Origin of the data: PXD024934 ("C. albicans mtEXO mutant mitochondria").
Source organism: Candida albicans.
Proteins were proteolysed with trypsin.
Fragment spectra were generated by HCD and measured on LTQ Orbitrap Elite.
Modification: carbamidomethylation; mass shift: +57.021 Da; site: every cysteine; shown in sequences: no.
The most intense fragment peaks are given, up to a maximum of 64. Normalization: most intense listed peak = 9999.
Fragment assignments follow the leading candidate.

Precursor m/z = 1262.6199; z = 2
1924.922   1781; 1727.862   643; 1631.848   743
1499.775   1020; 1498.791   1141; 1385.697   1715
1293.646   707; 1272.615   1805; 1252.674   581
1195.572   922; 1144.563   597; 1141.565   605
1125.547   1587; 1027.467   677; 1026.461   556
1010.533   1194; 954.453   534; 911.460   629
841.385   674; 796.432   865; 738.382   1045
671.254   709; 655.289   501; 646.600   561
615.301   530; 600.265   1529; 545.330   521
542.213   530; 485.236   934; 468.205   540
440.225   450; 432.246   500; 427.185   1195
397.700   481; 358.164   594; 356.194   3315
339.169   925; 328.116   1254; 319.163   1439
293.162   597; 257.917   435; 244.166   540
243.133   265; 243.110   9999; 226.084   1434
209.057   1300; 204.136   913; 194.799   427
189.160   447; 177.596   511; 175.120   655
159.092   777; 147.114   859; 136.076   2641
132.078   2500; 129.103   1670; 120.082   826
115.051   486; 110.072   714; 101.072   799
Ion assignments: 101.072 imm(Q); 110.072 imm(H); 120.082 imm(F); 129.103 y1-H2O; 147.114 y1; 204.136 y2; 226.084 b2-NH3; 243.110 b2; 243.133 internal IE; 319.163 y3; 328.116 internal DPD; 339.169 b3-NH3; 356.194 b3; 358.164 internal IED; 427.185 internal PDDV; 432.246 y4; 468.205 b4-NH3; 485.236 b4; 545.330 y5; 600.265 b5; 796.432 y7; 911.460 y8; 1010.533 y9; 1125.547 y10; 1141.565 y20++; 1272.615 y11; 1385.697 y12; 1498.791 y13
Proposed sequence: NQIEDPDDVILFDVDNHLIDGK
Confidence: confident
Calculated mass: 2523.2129 Da; Explained intensity: 61%; Cleavages seen: 16 of 21; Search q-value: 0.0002; Source protein: Tyrosine--tRNA ligase (CAALFM_C601050WA, Q59WU2); Protein positions: 463-484; Taxon: Candida albicans; Order not fixed by the main ion series: N1-Q2, P6-V9, N16-H17